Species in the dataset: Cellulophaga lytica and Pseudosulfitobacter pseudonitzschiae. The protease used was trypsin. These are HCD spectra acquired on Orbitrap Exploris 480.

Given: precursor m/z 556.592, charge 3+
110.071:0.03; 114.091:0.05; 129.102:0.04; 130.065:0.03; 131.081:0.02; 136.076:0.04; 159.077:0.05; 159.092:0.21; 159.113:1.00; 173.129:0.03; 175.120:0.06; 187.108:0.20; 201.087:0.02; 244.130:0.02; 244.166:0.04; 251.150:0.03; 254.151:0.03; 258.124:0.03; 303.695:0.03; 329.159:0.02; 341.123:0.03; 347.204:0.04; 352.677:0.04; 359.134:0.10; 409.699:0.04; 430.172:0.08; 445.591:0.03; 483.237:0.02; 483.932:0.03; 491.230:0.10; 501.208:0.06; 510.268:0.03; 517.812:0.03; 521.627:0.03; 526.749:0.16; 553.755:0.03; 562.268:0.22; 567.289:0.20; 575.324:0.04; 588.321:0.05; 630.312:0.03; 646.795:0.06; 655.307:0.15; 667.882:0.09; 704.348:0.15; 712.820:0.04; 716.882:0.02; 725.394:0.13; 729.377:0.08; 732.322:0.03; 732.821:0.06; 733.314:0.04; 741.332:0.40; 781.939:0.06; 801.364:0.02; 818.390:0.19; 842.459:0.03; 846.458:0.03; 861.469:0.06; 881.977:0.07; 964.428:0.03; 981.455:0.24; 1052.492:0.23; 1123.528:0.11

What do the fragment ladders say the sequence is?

The neutral mass calculated from the precursor m/z 556.592 and charge 3+ is 1666.754 Da.

y series (read from the C-terminus; start 19.018, water plus a proton):
y1 175.120: +156.102 = R
y3 347.204: +172.084 = a gap that could be A + T
y4 510.268: +163.064 = Y
y5 567.289: +57.021 = G
y6 704.348: +137.059 = H
y7 818.390: +114.042 = N
y8 981.455: +163.065 = Y
y9 1052.492: +71.037 = A
y10 1123.528: +71.036 = A
Taking the last y ion from MH+ leaves 544.23 = a gap that this step does not resolve

Starting from a proton (1.007), the b series reads from the N-terminus:
b2 187.108: +186.101 = a gap that could be S + V
b3 244.130: +57.022 = G

Between the cleavages of b 244.130 and y 1123.528, by the precursor mass: 301.11 = a gap that could be D + W

These steps get as far as [gap 186.101]G[gap 301.11]AAYNHGY[gap 172.084]R, leaving the gaps open.

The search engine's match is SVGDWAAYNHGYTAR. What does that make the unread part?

SV accounts for the 186.101 gap (calc. 186.100).
DW accounts for the 301.11 gap (calc. 301.106).
TA accounts for the 172.084 gap (calc. 172.085).
Whole peptide: calculated 1666.749 Da, measured 1666.754.

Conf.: 99%
Peak labels:
immonium H: 110.071
immonium Y: 136.076
immonium W: 159.092
a2: 159.113
y1: 175.120
b2: 187.108
b3: 244.130
internal WA: 258.124
internal WAA: 329.159
y3: 347.204
y6^2+: 352.677
internal GDW: 359.134
y7^2+: 409.699
internal GDWA: 430.172
y8^2+: 491.230
y4: 510.268
y9^2+: 526.749
y10-NH3^2+: 553.755
y10^2+: 562.268
y5: 567.289
y11-NH3^2+: 646.795
y11^2+: 655.307
y6: 704.348
y12^2+: 712.820
y13-H2O^2+: 732.322
y13-NH3^2+: 732.821
y13^2+: 741.332
y7-NH3: 801.364
y7: 818.390
y8: 981.455
y9: 1052.492
y10: 1123.528